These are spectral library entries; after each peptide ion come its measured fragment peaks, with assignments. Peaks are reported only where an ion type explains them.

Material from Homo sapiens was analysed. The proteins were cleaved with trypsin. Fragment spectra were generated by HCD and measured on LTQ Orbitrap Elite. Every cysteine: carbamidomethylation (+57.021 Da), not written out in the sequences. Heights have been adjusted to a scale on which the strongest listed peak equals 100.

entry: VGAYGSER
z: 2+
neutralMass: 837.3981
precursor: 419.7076
mass: [112.087,129.103,136.076,157.097,158.092,175.119,210.124,304.163,391.201,682.319,739.338]
height: [8,100,35,35,14,84,24,9,10,11,40]
annotation: ["Imm-R-NH3","a2","Imm-Y","b2","y1-NH3","y1","b3-H2O","y2","b4","y6","y7"]
Confidence: 95%